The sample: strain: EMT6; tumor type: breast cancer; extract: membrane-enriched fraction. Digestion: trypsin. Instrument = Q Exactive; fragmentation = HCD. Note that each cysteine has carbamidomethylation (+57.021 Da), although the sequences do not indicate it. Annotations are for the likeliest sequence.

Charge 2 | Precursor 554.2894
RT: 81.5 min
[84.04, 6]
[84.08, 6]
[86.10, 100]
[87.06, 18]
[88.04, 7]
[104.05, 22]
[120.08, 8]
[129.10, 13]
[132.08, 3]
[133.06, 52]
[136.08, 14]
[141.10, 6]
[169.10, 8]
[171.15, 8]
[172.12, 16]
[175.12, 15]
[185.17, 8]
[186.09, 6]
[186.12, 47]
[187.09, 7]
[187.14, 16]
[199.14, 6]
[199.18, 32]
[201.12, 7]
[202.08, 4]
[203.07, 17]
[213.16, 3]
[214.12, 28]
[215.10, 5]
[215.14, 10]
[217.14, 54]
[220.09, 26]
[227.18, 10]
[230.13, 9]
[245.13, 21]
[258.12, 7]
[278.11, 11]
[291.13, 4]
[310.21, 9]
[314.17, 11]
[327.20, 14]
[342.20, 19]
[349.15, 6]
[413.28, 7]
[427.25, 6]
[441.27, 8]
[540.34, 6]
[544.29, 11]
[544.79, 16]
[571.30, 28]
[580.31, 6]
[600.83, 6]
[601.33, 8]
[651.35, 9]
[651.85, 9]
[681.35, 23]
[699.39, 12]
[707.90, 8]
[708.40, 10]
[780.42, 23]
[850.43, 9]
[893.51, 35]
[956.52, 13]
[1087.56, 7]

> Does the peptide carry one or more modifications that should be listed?
No, there is none to report.

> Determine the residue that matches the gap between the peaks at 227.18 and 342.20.
Peak-to-peak difference 115.02; matches aspartate (D), residue mass 115.03.

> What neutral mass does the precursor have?
1106.564 Da, calculated as (m/z − 1.00728) × 2.

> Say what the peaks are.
[(86.10, "imm L/I"), (87.06, "imm N"), (88.04, "imm D"), (133.06, "y1"), (136.08, "imm Y"), (199.18, "a2"), (202.08, "y2-H2O"), (203.07, "y2-NH3"), (220.09, "y2"), (227.18, "b2"), (291.13, "y3"), (314.17, "int. DVV"), (342.20, "b3"), (349.15, "int. YNA"), (413.28, "a4"), (427.25, "int. IDVV"), (441.27, "b4"), (540.34, "b5")]

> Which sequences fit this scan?
IIDVVYNASN, confident, 99%

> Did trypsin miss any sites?
Count: 0.

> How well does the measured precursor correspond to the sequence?
We calculate m/z 554.2877, so the error is +3.1 ppm.

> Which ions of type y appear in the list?
y1, y2 and y3.